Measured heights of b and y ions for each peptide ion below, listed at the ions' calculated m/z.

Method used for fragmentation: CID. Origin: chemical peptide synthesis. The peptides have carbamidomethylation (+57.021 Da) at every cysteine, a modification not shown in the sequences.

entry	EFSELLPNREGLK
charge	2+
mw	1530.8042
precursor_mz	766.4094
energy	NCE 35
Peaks
277.118(0.030) b2
317.218(0.030) y3
364.150(0.010) b3
407.233(0.020) y7²⁺
446.261(0.010) y4
463.775(0.020) y8²⁺
493.193(0.040) b4
520.317(0.040) y9²⁺
543.783(0.010) b9²⁺
584.838(0.030) y10²⁺
602.362(0.020) y5
606.277(0.060) b5
628.354(0.100) y11²⁺
636.815(0.020) b11²⁺
693.357(0.030) b12²⁺
701.888(0.230) y12²⁺
716.405(0.040) y6
719.361(0.170) b6
813.458(1.000) y7
816.414(0.010) b7
926.542(0.260) y8
1039.626(0.080) y9
1086.558(0.010) b9
1168.668(0.020) y10
1215.600(0.040) b10
1255.700(0.030) y11
1272.622(0.020) b11
1385.706(0.060) b12

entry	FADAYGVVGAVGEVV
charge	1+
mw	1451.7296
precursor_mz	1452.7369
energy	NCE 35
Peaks
573.324(0.010) y6
630.346(0.020) y7
724.330(0.050) b7
729.414(0.070) y8
823.398(0.160) b8
828.483(0.010) y9
880.420(0.040) b9
885.504(0.040) y10
951.457(0.210) b10
1048.567(0.030) y11
1050.526(0.440) b11
1107.547(0.070) b12
1119.604(0.040) y12
1236.589(0.430) b13
1335.658(1.000) b14

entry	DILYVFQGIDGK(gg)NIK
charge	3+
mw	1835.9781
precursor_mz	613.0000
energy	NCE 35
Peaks
229.118(0.080) b2
342.202(0.050) b3
394.717(0.040) y6²⁺
451.259(0.010) y7²⁺
479.769(0.030) y8²⁺
505.266(0.030) b4
543.799(0.070) y9²⁺
604.334(0.060) b5
666.867(0.190) y11²⁺
673.399(0.020) y5
748.399(0.370) y12²⁺
751.403(0.010) b6
788.426(0.050) y6
789.402(0.030) b13²⁺
804.941(1.000) y13²⁺
845.944(0.010) b14²⁺
879.461(0.010) b7
958.532(0.010) y8
1049.567(0.010) b9

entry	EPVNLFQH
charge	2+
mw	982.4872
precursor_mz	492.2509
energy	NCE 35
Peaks
156.077(0.083) y1
227.103(0.056) b2
284.135(0.194) y2
326.171(0.028) b3
329.669(0.028) y5²⁺
379.203(0.194) y6²⁺
427.730(0.500) y7²⁺
431.204(1.000) y3
440.214(0.028) b4
544.288(0.556) y4
658.331(0.667) y5
757.399(0.111) y6
854.452(0.194) y7

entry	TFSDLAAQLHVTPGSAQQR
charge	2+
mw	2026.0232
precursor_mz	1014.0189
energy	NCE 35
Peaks
431.236(0.020) y3
451.182(0.010) b4
472.251(0.020) y9²⁺
502.273(0.030) y4
564.266(0.020) b5
589.305(0.030) y5
592.309(0.020) b11²⁺
597.323(0.010) y11²⁺
635.304(0.030) b6
646.327(0.050) y6
661.352(0.030) y12²⁺
696.871(0.070) y13²⁺
706.341(0.040) b7
732.389(0.050) y14²⁺
743.379(0.960) y7
763.386(0.030) b15²⁺
788.931(0.210) y15²⁺
834.399(0.070) b8
844.427(1.000) y8
846.445(0.110) y16²⁺
862.934(0.010) b17²⁺
889.961(0.090) y17²⁺
926.963(0.040) b18²⁺
943.496(0.400) y9
947.483(0.140) b9
963.495(0.030) y18²⁺
1080.554(0.670) y10
1084.542(0.280) b10
1183.611(0.640) b11
1193.639(0.280) y11
1284.658(0.520) b12
1321.697(0.160) y12
1381.711(0.010) b13
1392.734(0.140) y13
1438.733(0.040) b14
1463.771(0.070) y14
1525.765(0.010) b15
1724.860(0.020) b17
1852.919(0.030) b18

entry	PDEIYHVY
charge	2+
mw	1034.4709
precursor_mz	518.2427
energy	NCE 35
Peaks
182.081(0.270) y1
213.087(0.120) b2
281.150(0.130) y2
342.130(0.170) b3
378.172(0.840) b6²⁺
412.203(0.030) y6²⁺
418.208(0.290) y3
427.706(1.000) b7²⁺
455.214(0.120) b4
581.272(0.240) y4
618.277(0.090) b5
694.356(0.140) y5
755.336(0.450) b6
823.398(0.280) y6
854.404(0.280) b7
938.425(0.140) y7

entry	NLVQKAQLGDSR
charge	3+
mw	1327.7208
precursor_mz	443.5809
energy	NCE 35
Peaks
228.134(0.020) b2
262.151(0.250) y2
274.145(0.100) y5²⁺
292.182(0.010) b5²⁺
327.700(0.090) b6²⁺
338.175(0.080) y6²⁺
373.693(0.080) y7²⁺
377.178(0.110) y3
391.730(0.300) b7²⁺
434.199(1.000) y4
476.782(0.060) b9²⁺
534.296(0.110) b10²⁺
547.283(0.510) y5
551.304(0.230) y10²⁺
583.356(0.060) b5
607.846(0.090) y11²⁺
654.393(0.080) b6
675.342(0.070) y6
746.379(0.020) y7
782.452(0.080) b7

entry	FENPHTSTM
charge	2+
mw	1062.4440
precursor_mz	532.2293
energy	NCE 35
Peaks
251.106(0.090) y2
277.118(0.670) b2
338.138(0.030) y3
363.664(0.010) b6²⁺
391.161(0.210) b3
394.174(0.030) y7²⁺
439.186(0.120) y4
457.704(0.130) b8²⁺
458.695(0.080) y8²⁺
488.214(0.020) b4
576.245(0.280) y5
625.273(0.120) b5
673.297(0.480) y6
726.321(0.090) b6
787.340(1.000) y7
813.353(0.100) b7
914.400(0.190) b8
916.383(0.070) y8

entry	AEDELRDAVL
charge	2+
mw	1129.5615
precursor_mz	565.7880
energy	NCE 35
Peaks
201.087(0.020) b2
231.170(0.050) y2
316.114(0.020) b3
445.157(0.010) b4
450.707(0.110) b8²⁺
500.241(1.000) b9²⁺
573.336(0.030) y5
686.420(0.030) y6
714.342(0.060) b6
815.462(0.010) y7
829.369(0.010) b7
900.406(0.220) b8
930.489(0.050) y8
999.474(0.220) b9

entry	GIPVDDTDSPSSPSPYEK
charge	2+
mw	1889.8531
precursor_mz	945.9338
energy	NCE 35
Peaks
439.219(0.021) y3
536.271(0.021) y4
597.288(0.010) b6
623.304(0.021) y5
705.307(0.021) y13²⁺
720.356(0.042) y6
762.820(0.031) y14²⁺
807.388(0.021) y7
813.362(0.062) b8
860.881(1.000) y16²⁺
900.395(0.094) b9
917.423(0.021) y17²⁺
991.473(0.083) y9
1078.505(0.104) y10
1084.479(0.021) b11
1171.511(0.052) b12
1193.532(0.031) y11
1294.580(0.031) y12
1409.607(0.021) y13
1524.634(0.021) y14

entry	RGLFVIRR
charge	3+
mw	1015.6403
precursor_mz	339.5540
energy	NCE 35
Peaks
175.119(0.640) y1
214.130(0.050) b2
222.656(0.090) y3²⁺
237.645(0.010) b4²⁺
272.190(0.080) y4²⁺
287.179(0.040) b5²⁺
327.214(0.400) b3
331.220(0.210) y2
345.724(0.100) y5²⁺
402.266(0.120) y6²⁺
421.772(0.700) b7²⁺
430.777(1.000) y7²⁺
444.304(0.160) y3
474.282(0.530) b4
543.373(0.030) y4
573.351(0.180) b5
686.435(0.080) b6